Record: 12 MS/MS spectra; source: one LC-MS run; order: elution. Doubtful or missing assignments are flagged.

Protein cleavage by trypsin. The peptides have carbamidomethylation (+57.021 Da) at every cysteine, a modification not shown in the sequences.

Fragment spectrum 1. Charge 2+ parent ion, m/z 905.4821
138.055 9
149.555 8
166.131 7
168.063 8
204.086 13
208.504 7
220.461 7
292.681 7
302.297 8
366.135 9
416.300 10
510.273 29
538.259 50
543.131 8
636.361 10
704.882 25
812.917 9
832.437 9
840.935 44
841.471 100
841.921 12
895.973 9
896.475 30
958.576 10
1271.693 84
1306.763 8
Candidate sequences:
1) LASEHPSEKVGEEIRK picked at isotope +1, probability 90%
Bond coverage: 5 of 15
Peak assignments:
138.055 9 n/a
149.555 8 n/a
166.131 7 n/a
168.063 8 n/a
204.086 13 n/a
208.504 7 n/a
220.461 7 n/a
292.681 7 n/a
302.297 8 n/a
366.135 9 n/a
416.300 10 y3
510.273 29 n/a
538.259 50 b5
543.131 8 n/a
636.361 10 y11++
704.882 25 y12++
812.917 9 y14++
832.437 9 n/a
840.935 44 n/a
841.471 100 n/a
841.921 12 n/a
895.973 9 p-H2O++
896.475 30 p-NH3++
958.576 10 y8
1271.693 84 y11
1306.763 8 n/a

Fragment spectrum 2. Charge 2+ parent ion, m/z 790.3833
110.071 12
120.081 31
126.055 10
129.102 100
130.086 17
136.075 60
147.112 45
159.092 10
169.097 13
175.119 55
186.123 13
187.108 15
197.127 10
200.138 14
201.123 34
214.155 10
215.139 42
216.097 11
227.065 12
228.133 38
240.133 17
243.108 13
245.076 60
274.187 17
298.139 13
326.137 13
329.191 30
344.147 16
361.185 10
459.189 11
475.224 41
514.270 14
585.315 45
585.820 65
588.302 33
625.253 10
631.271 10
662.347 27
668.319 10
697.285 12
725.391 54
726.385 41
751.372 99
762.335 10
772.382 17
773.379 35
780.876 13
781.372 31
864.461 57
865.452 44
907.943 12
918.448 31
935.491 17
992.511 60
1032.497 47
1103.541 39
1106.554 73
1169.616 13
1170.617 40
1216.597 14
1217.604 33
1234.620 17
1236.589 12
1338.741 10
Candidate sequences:
1) EDVQNGAIYINGER picked at isotope +2, probability 99%
Bond coverage: 11 of 13
Peak assignments:
110.071 12 n/a
120.081 31 n/a
126.055 10 n/a
129.102 100 n/a
130.086 17 n/a
136.075 60 immonium Y
147.112 45 n/a
159.092 10 n/a
169.097 13 n/a
175.119 55 y1
186.123 13 n/a
187.108 15 n/a
197.127 10 n/a
200.138 14 internal VQ-CO
201.123 34 n/a
214.155 10 n/a
215.139 42 n/a
216.097 11 n/a
227.065 12 b2-H2O
228.133 38 internal VQ
240.133 17 n/a
243.108 13 internal QN
245.076 60 b2
274.187 17 n/a
298.139 13 n/a
326.137 13 b3-H2O
329.191 30 n/a
344.147 16 b3
361.185 10 y3
459.189 11 n/a
475.224 41 y4
514.270 14 n/a
585.315 45 n/a
585.820 65 n/a
588.302 33 y5
625.253 10 b6-H2O
631.271 10 n/a
662.347 27 n/a
668.319 10 n/a
697.285 12 b7-NH3
725.391 54 n/a
726.385 41 n/a
751.372 99 y6
762.335 10 n/a
772.382 17 n/a
773.379 35 n/a
780.876 13 p-NH3++
781.372 31 p-NH3++ isotope
864.461 57 y7
865.452 44 n/a
907.943 12 n/a
918.448 31 n/a
935.491 17 y8
992.511 60 y9
1032.497 47 n/a
1103.541 39 b10
1106.554 73 y10
1169.616 13 n/a
1170.617 40 n/a
1216.597 14 y11-H2O
1217.604 33 b11
1234.620 17 y11
1236.589 12 n/a
1338.741 10 n/a

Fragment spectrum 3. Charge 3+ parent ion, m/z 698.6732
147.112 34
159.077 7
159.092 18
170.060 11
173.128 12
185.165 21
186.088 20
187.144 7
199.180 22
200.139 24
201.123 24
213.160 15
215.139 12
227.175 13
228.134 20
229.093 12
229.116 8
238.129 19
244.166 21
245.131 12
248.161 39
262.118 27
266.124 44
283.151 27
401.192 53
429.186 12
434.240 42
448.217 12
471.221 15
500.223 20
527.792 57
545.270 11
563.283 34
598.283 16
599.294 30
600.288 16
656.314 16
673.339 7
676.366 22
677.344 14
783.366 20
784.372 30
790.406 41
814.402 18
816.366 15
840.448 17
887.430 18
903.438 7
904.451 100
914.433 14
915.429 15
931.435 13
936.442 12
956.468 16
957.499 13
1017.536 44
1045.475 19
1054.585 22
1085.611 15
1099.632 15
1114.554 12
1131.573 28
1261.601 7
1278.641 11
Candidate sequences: no peptide assigned

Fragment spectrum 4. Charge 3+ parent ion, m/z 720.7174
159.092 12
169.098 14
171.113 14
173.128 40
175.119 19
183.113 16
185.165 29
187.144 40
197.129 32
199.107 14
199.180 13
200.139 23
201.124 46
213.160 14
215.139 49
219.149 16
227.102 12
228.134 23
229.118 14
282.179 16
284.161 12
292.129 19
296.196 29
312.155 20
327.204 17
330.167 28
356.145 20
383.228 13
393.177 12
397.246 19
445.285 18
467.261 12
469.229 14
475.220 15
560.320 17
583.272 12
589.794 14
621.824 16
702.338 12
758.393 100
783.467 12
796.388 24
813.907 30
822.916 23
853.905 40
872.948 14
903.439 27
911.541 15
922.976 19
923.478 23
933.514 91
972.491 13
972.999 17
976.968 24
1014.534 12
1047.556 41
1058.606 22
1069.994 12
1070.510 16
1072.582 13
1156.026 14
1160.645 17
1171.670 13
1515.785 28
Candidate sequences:
1) LTVTVEPEELNPYLDAARK picked at isotope +2, probability 99%
Bond coverage: 9 of 18
Peak assignments:
159.092 12 n/a
169.098 14 n/a
171.113 14 n/a
173.128 40 internal TV-CO
175.119 19 n/a
183.113 16 internal TV-H2O
185.165 29 n/a
187.144 40 a2
197.129 32 b2-H2O
199.107 14 internal EP-CO
199.180 13 n/a
200.139 23 internal LN-CO
201.124 46 internal TV
213.160 14 n/a
215.139 49 b2
219.149 16 n/a
227.102 12 internal EP
228.134 23 internal LN
229.118 14 internal VE
282.179 16 n/a
284.161 12 n/a
292.129 19 n/a
296.196 29 b3-H2O
312.155 20 internal TVE-H2O
327.204 17 n/a
330.167 28 internal TVE
356.145 20 internal EPE
383.228 13 n/a
393.177 12 n/a
397.246 19 b4-H2O
445.285 18 y4
467.261 12 y8++
469.229 14 internal PEEL
475.220 15 n/a
560.320 17 y5
583.272 12 internal PEELN
589.794 14 n/a
621.824 16 n/a
702.338 12 n/a
758.393 100 y13++
783.467 12 n/a
796.388 24 n/a
813.907 30 y14-H2O++
822.916 23 y14++
853.905 40 n/a
872.948 14 n/a
903.439 27 n/a
911.541 15 n/a
922.976 19 y16++
923.478 23 y16++ isotope
933.514 91 y8
972.491 13 n/a
972.999 17 n/a
976.968 24 n/a
1014.534 12 n/a
1047.556 41 y9
1058.606 22 n/a
1069.994 12 n/a
1070.510 16 n/a
1072.582 13 n/a
1156.026 14 n/a
1160.645 17 y10
1171.670 13 n/a
1515.785 28 y13

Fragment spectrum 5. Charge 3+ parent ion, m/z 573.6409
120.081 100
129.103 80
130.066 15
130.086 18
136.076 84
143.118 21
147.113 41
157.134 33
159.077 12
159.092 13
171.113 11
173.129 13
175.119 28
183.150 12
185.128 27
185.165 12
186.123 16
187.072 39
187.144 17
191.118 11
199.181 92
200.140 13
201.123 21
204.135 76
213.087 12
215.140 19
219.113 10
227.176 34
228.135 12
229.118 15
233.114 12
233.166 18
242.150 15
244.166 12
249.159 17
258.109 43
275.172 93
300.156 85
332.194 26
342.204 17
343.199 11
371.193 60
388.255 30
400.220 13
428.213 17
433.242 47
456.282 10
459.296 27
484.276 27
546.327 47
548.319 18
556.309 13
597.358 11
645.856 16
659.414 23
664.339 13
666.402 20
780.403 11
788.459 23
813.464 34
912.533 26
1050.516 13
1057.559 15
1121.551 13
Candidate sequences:
1) LLDAAIADM[Oxidation]ELITGQK picked at isotope +1, probability 99%
Bond coverage: 12 of 15
Peak assignments:
120.081 100 n/a
129.103 80 y1-H2O
130.066 15 n/a
130.086 18 y1-NH3
136.076 84 n/a
143.118 21 n/a
147.113 41 y1
157.134 33 n/a
159.077 12 n/a
159.092 13 n/a
171.113 11 n/a
173.129 13 n/a
175.119 28 n/a
183.150 12 n/a
185.128 27 n/a
185.165 12 n/a
186.123 16 n/a
187.072 39 n/a
187.144 17 n/a
191.118 11 n/a
199.181 92 a2
200.140 13 n/a
201.123 21 n/a
204.135 76 n/a
213.087 12 n/a
215.140 19 n/a
219.113 10 n/a
227.176 34 b2
228.135 12 n/a
229.118 15 n/a
233.114 12 n/a
233.166 18 n/a
242.150 15 n/a
244.166 12 n/a
249.159 17 n/a
258.109 43 internal DAA
275.172 93 y2
300.156 85 internal LDA
332.194 26 y3
342.204 17 b3
343.199 11 n/a
371.193 60 internal LDAA
388.255 30 n/a
400.220 13 internal ITGQ
428.213 17 n/a
433.242 47 y4
456.282 10 a5
459.296 27 n/a
484.276 27 b5
546.327 47 y5
548.319 18 n/a
556.309 13 n/a
597.358 11 b6
645.856 16 n/a
659.414 23 y6
664.339 13 n/a
666.402 20 n/a
780.403 11 n/a
788.459 23 y7
813.464 34 n/a
912.533 26 n/a
1050.516 13 y9
1057.559 15 y10-CH4SO
1121.551 13 y10

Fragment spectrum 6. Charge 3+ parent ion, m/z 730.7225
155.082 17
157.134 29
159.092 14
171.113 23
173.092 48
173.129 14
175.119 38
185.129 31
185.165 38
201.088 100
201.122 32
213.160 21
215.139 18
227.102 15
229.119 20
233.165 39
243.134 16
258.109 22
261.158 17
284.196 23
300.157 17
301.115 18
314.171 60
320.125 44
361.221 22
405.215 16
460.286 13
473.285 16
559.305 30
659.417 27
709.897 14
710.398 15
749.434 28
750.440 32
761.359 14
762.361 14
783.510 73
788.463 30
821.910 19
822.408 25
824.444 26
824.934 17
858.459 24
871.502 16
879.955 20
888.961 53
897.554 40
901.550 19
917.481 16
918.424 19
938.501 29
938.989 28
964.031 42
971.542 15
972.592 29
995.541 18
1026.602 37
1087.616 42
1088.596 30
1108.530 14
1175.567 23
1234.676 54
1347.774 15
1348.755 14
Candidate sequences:
1) AELVENDALFDALETGVVKR picked at isotope +1, probability 99%
Bond coverage: 13 of 19
Peak assignments:
155.082 17 n/a
157.134 29 n/a
159.092 14 n/a
171.113 23 n/a
173.092 48 a2
173.129 14 n/a
175.119 38 y1
185.129 31 n/a
185.165 38 n/a
201.088 100 b2
201.122 32 n/a
213.160 21 n/a
215.139 18 n/a
227.102 15 n/a
229.119 20 n/a
233.165 39 n/a
243.134 16 n/a
258.109 22 n/a
261.158 17 n/a
284.196 23 n/a
300.157 17 internal DAL
301.115 18 internal NDA
314.171 60 b3
320.125 44 n/a
361.221 22 n/a
405.215 16 n/a
460.286 13 n/a
473.285 16 n/a
559.305 30 n/a
659.417 27 y6
709.897 14 y13++
710.398 15 y13++ isotope
749.434 28 n/a
750.440 32 n/a
761.359 14 n/a
762.361 14 n/a
783.510 73 n/a
788.463 30 y7
821.910 19 n/a
822.408 25 n/a
824.444 26 y15++
824.934 17 n/a
858.459 24 n/a
871.502 16 n/a
879.955 20 y16-H2O++
888.961 53 y16++
897.554 40 n/a
901.550 19 y8
917.481 16 n/a
918.424 19 n/a
938.501 29 y17++
938.989 28 n/a
964.031 42 n/a
971.542 15 n/a
972.592 29 y9
995.541 18 n/a
1026.602 37 n/a
1087.616 42 y10
1088.596 30 n/a
1108.530 14 n/a
1175.567 23 n/a
1234.676 54 y11
1347.774 15 y12
1348.755 14 n/a

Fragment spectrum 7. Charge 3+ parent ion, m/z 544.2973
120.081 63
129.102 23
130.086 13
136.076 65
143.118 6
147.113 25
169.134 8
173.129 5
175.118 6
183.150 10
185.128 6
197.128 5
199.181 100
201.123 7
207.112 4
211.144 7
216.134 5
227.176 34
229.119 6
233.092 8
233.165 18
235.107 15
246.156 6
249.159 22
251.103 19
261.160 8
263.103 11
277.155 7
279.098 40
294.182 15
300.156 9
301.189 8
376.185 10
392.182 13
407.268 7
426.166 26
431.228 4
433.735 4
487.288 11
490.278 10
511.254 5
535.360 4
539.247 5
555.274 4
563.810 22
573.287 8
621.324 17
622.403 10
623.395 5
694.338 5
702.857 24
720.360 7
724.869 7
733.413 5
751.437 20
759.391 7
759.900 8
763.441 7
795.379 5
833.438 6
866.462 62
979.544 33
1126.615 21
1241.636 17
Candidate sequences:
1) ILYDFLDQ[Deamidated]SKLFK, probability 99%
Precursor error: +2.9 ppm; Bond coverage: 11 of 12
Peak assignments:
120.081 63 immonium F
129.102 23 y1-H2O
130.086 13 y1-NH3
136.076 65 immonium Y
143.118 6 n/a
147.113 25 y1
169.134 8 n/a
173.129 5 n/a
175.118 6 n/a
183.150 10 n/a
185.128 6 n/a
197.128 5 n/a
199.181 100 a2
201.123 7 internal LD-CO
207.112 4 n/a
211.144 7 n/a
216.134 5 internal SK
227.176 34 b2
229.119 6 internal LD
233.092 8 n/a
233.165 18 internal FL-CO
235.107 15 internal DF-CO
246.156 6 n/a
249.159 22 n/a
251.103 19 internal YD-CO
261.160 8 internal FL
263.103 11 internal DF
277.155 7 y2-NH3
279.098 40 internal YD
294.182 15 y2
300.156 9 n/a
301.189 8 n/a
376.185 10 internal DFL
392.182 13 internal LYD
407.268 7 y3
426.166 26 internal YDF
431.228 4 n/a
433.735 4 y7++
487.288 11 n/a
490.278 10 y8++
511.254 5 n/a
535.360 4 y4
539.247 5 internal LYDF
555.274 4 n/a
563.810 22 y9++
573.287 8 n/a
621.324 17 y10++
622.403 10 n/a
623.395 5 n/a
694.338 5 y11-NH3++
702.857 24 y11++
720.360 7 n/a
724.869 7 n/a
733.413 5 n/a
751.437 20 y6
759.391 7 y12++
759.900 8 n/a
763.441 7 n/a
795.379 5 n/a
833.438 6 n/a
866.462 62 y7
979.544 33 y8
1126.615 21 y9
1241.636 17 y10

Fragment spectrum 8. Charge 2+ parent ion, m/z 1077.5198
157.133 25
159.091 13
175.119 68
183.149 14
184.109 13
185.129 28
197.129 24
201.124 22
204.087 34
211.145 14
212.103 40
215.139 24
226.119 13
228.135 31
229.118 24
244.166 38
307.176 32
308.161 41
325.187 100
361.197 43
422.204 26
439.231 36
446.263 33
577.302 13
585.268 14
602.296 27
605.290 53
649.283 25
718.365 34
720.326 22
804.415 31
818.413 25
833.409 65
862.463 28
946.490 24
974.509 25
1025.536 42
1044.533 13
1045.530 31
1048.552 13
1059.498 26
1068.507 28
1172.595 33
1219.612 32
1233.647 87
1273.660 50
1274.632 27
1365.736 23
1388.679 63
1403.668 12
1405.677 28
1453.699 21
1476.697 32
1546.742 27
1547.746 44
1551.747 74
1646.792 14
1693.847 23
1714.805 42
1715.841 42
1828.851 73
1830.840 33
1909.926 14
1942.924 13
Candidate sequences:
1) NPINYYDTFYNAELFLR picked at isotope +1, probability 99%
Bond coverage: 10 of 16
Peak assignments:
157.133 25 n/a
159.091 13 n/a
175.119 68 y1
183.149 14 n/a
184.109 13 a2
185.129 28 n/a
197.129 24 n/a
201.124 22 n/a
204.087 34 n/a
211.145 14 n/a
212.103 40 b2
215.139 24 n/a
226.119 13 n/a
228.135 31 n/a
229.118 24 n/a
244.166 38 n/a
307.176 32 b3-H2O
308.161 41 b3-NH3
325.187 100 b3
361.197 43 n/a
422.204 26 b4-NH3
439.231 36 b4
446.263 33 n/a
577.302 13 n/a
585.268 14 b5-NH3
602.296 27 b5
605.290 53 n/a
649.283 25 n/a
718.365 34 n/a
720.326 22 n/a
804.415 31 n/a
818.413 25 n/a
833.409 65 n/a
862.463 28 y7
946.490 24 n/a
974.509 25 n/a
1025.536 42 y8
1044.533 13 n/a
1045.530 31 n/a
1048.552 13 n/a
1059.498 26 n/a
1068.507 28 p-NH3++
1172.595 33 y9
1219.612 32 n/a
1233.647 87 n/a
1273.660 50 y10
1274.632 27 n/a
1365.736 23 n/a
1388.679 63 y11
1403.668 12 n/a
1405.677 28 n/a
1453.699 21 n/a
1476.697 32 n/a
1546.742 27 n/a
1547.746 44 n/a
1551.747 74 y12
1646.792 14 n/a
1693.847 23 n/a
1714.805 42 y13
1715.841 42 n/a
1828.851 73 y14
1830.840 33 n/a
1909.926 14 n/a
1942.924 13 n/a

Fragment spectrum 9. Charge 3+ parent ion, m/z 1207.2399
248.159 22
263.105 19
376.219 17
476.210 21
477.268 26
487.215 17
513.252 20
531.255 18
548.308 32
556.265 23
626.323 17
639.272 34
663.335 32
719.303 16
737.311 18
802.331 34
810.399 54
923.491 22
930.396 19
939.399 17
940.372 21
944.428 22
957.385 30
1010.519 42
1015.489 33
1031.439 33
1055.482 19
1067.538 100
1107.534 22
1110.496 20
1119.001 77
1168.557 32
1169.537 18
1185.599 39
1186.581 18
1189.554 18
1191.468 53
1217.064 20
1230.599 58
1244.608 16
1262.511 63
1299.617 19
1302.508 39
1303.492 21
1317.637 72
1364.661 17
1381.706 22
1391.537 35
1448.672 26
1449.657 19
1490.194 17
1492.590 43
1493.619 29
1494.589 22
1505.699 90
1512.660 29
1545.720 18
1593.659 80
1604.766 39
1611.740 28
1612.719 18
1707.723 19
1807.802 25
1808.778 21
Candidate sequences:
1) GANLAEMTNLGLPVPQGFTITTEACTQYYEDGR picked at isotope +2, probability 90%
Bond coverage: 15 of 32
Peak assignments:
248.159 22 n/a
263.105 19 n/a
376.219 17 n/a
476.210 21 y4
477.268 26 n/a
487.215 17 n/a
513.252 20 n/a
531.255 18 internal PQGFT
548.308 32 n/a
556.265 23 b6
626.323 17 n/a
639.272 34 y5
663.335 32 n/a
719.303 16 n/a
737.311 18 n/a
802.331 34 y6
810.399 54 n/a
923.491 22 n/a
930.396 19 y7
939.399 17 n/a
940.372 21 n/a
944.428 22 n/a
957.385 30 n/a
1010.519 42 n/a
1015.489 33 b10
1031.439 33 y8
1055.482 19 b11-NH3
1067.538 100 n/a
1107.534 22 n/a
1110.496 20 y19-NH3++
1119.001 77 y19++
1168.557 32 b12-NH3
1169.537 18 n/a
1185.599 39 b12
1186.581 18 n/a
1189.554 18 n/a
1191.468 53 y9
1217.064 20 y21++
1230.599 58 n/a
1244.608 16 n/a
1262.511 63 y10
1299.617 19 n/a
1302.508 39 n/a
1303.492 21 n/a
1317.637 72 n/a
1364.661 17 b14-NH3
1381.706 22 b14
1391.537 35 y11
1448.672 26 n/a
1449.657 19 n/a
1490.194 17 n/a
1492.590 43 y12
1493.619 29 n/a
1494.589 22 n/a
1505.699 90 n/a
1512.660 29 n/a
1545.720 18 n/a
1593.659 80 y13
1604.766 39 n/a
1611.740 28 n/a
1612.719 18 n/a
1707.723 19 n/a
1807.802 25 y15
1808.778 21 n/a

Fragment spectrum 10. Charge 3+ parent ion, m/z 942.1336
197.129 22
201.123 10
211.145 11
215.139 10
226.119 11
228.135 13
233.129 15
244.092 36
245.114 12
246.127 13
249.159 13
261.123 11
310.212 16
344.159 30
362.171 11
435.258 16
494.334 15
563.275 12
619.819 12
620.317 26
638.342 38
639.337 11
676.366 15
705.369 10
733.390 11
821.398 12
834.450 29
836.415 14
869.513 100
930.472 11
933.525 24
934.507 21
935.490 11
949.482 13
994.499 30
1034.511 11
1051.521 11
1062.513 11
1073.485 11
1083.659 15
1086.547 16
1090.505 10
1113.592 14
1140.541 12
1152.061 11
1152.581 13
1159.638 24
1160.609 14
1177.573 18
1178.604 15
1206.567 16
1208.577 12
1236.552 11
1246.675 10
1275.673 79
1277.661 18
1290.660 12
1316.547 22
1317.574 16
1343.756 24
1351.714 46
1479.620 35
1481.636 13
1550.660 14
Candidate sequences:
1) DQVDDIMHTFNYPYTIPQALLAEK picked at isotope +2, probability 60%
Peak assignments:
197.129 22 n/a
201.123 10 n/a
211.145 11 n/a
215.139 10 n/a
226.119 11 n/a
228.135 13 n/a
233.129 15 n/a
244.092 36 b2
245.114 12 n/a
246.127 13 n/a
249.159 13 n/a
261.123 11 n/a
310.212 16 n/a
344.159 30 internal PYT-H2O
362.171 11 internal PYT
435.258 16 y8++
494.334 15 n/a
563.275 12 n/a
619.819 12 n/a
620.317 26 n/a
638.342 38 n/a
639.337 11 n/a
676.366 15 n/a
705.369 10 n/a
733.390 11 n/a
821.398 12 n/a
834.450 29 n/a
836.415 14 n/a
869.513 100 y8
930.472 11 n/a
933.525 24 n/a
934.507 21 n/a
935.490 11 n/a
949.482 13 n/a
994.499 30 n/a
1034.511 11 n/a
1051.521 11 n/a
1062.513 11 n/a
1073.485 11 n/a
1083.659 15 n/a
1086.547 16 n/a
1090.505 10 n/a
1113.592 14 n/a
1140.541 12 n/a
1152.061 11 n/a
1152.581 13 n/a
1159.638 24 n/a
1160.609 14 n/a
1177.573 18 n/a
1178.604 15 n/a
1206.567 16 n/a
1208.577 12 n/a
1236.552 11 n/a
1246.675 10 n/a
1275.673 79 n/a
1277.661 18 n/a
1290.660 12 n/a
1316.547 22 b11
1317.574 16 n/a
1343.756 24 y12
1351.714 46 n/a
1479.620 35 b12
1481.636 13 n/a
1550.660 14 n/a

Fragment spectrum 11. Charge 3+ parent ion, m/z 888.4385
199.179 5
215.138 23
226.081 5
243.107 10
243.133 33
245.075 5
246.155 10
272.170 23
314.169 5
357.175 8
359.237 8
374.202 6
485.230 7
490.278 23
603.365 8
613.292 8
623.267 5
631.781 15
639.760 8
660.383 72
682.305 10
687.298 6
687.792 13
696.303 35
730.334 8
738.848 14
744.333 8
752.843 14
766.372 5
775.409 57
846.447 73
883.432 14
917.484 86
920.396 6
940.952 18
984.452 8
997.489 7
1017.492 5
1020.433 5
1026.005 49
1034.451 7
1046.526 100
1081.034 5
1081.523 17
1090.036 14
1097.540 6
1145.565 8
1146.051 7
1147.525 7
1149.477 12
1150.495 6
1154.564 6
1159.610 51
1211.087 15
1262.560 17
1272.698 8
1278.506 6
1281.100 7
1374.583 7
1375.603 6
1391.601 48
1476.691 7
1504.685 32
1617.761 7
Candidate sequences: unassigned

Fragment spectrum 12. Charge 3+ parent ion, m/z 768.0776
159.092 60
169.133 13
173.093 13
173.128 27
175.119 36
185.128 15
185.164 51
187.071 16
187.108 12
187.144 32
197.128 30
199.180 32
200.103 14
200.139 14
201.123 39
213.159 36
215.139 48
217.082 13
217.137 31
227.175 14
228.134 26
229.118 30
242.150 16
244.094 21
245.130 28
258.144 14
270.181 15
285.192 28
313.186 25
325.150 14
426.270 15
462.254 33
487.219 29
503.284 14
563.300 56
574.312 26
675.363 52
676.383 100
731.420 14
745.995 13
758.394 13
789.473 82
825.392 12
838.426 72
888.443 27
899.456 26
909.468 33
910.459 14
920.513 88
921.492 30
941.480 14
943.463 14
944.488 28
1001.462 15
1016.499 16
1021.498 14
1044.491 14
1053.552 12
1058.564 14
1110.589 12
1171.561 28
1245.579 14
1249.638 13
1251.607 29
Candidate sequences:
1) AAGLLAEELNADTLMILTSVEK, probability 90%
Precursor error: -1.2 ppm; Bond coverage: 9 of 21; Specificity: one end was not made by the enzyme
Peak assignments:
159.092 60 n/a
169.133 13 n/a
173.093 13 n/a
173.128 27 n/a
175.119 36 n/a
185.128 15 n/a
185.164 51 n/a
187.071 16 n/a
187.108 12 n/a
187.144 32 n/a
197.128 30 n/a
199.180 32 n/a
200.103 14 b3
200.139 14 n/a
201.123 39 n/a
213.159 36 n/a
215.139 48 n/a
217.082 13 n/a
217.137 31 n/a
227.175 14 n/a
228.134 26 n/a
229.118 30 n/a
242.150 16 internal AGL
244.094 21 n/a
245.130 28 n/a
258.144 14 y2-H2O
270.181 15 n/a
285.192 28 a4
313.186 25 b4
325.150 14 n/a
426.270 15 b5
462.254 33 y4
487.219 29 n/a
503.284 14 n/a
563.300 56 y5
574.312 26 n/a
675.363 52 n/a
676.383 100 y6
731.420 14 n/a
745.995 13 n/a
758.394 13 n/a
789.473 82 y7
825.392 12 n/a
838.426 72 n/a
888.443 27 n/a
899.456 26 n/a
909.468 33 n/a
910.459 14 n/a
920.513 88 y8
921.492 30 n/a
941.480 14 n/a
943.463 14 n/a
944.488 28 n/a
1001.462 15 n/a
1016.499 16 n/a
1021.498 14 n/a
1044.491 14 n/a
1053.552 12 b11
1058.564 14 n/a
1110.589 12 n/a
1171.561 28 n/a
1245.579 14 n/a
1249.638 13 n/a
1251.607 29 b13-H2O